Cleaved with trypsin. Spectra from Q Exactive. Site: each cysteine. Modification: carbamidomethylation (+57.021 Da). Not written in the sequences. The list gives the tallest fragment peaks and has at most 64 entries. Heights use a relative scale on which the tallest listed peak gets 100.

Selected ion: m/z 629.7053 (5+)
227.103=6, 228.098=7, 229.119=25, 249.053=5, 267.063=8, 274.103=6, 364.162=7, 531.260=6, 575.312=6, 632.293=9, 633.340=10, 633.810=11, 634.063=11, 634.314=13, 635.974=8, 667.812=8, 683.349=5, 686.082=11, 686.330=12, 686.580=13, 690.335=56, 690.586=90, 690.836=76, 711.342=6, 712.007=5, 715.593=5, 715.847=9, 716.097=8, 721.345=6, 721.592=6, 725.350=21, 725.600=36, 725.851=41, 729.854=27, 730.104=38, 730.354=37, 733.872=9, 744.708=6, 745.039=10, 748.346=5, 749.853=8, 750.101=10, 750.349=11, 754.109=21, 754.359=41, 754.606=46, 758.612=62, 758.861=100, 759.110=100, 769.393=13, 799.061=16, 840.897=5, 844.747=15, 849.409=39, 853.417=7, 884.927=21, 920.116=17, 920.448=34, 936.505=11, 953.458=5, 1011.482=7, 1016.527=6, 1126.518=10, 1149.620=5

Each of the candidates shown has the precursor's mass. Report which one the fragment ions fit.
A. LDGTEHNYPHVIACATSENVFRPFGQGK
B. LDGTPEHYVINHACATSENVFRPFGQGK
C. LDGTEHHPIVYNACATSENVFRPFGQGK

LDGTPEHYVINHACATSENVFRPFGQGK, listed as B. Compare the matched b and y ions: 12 for A, 17 for B and 11 for C.

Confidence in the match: 99%
Fragment ions: 633.34 -> y6, 936.51 -> y8, 1149.62 -> y10, 575.31 -> y10++, 683.35 -> y12++, 733.87 -> y13++, 769.39 -> y14++, 849.41 -> y15++, 884.93 -> y16++, 953.46 -> y17++, 635.97 -> y17+++, 744.71 -> y20+++, 799.06 -> y21+++, 844.75 -> y22+++, 920.12 -> y24+++, 229.12 -> b2, 750.35 -> b7, 840.90 -> y15-NH3++, 715.85 -> b13-NH3++, 745.04 -> y20+++ isotope, 920.45 -> y24+++ isotope